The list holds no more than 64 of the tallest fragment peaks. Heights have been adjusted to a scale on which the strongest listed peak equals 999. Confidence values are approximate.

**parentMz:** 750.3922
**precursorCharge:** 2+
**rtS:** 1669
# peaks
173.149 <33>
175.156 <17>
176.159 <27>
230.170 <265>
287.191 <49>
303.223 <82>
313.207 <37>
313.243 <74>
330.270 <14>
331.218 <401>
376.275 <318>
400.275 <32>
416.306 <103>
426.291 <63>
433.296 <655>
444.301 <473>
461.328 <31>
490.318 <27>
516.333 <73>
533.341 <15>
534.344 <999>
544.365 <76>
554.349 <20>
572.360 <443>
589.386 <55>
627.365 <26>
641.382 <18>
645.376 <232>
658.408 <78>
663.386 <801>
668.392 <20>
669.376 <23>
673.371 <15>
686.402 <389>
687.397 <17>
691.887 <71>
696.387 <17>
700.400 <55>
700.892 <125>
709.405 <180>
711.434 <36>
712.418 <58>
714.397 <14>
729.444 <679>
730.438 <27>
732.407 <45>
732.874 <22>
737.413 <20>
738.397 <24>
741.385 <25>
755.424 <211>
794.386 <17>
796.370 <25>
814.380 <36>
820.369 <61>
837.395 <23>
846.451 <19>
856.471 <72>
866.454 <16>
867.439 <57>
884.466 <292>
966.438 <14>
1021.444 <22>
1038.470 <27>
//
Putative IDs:
#1 (tmt)-TLQNC(triox)ETGK(tmt) | highly likely
Mods: a TMT 6/10/11-plex tag on the N-terminus, trioxidation on C5 and a TMT 6/10/11-plex tag on K9
Calculated mass: 1498.7703 Da
Mass error: -0.3 ppm
Matched intensity: 69%
Bond coverage: 8 of 8
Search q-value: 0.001
Taxon: Mus musculus
What each peak is:
230.170,intact tag
303.223,a1
331.218,b1
376.275,y1
416.306,a2
426.291,b2-18
433.296,y2
444.301,b2
516.333,y3-18
534.344,y3
544.365,a3
554.349,b3-18
572.360,b3
645.376,y4-18
658.408,a4
663.386,y4
668.392,b4-18
669.376,b4-17
686.402,b4
741.385,parent-18(2+)
796.370,y5-18
814.380,y5
820.369,b5-17
837.395,b5
966.438,b6
1038.470,y7-18

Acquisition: Taxonomy: Mus musculus. Experimental condition: strain: C57BL/6J; material: quadriceps muscle; extract: TiO2 phosphopeptide enrichment (acetyl-lysine flow-through); sex: female; mixed groups: young, aged, aged + Corylin, pooled reference. The proteins were cleaved with trypsin. Source instrument: Orbitrap Fusion Lumos.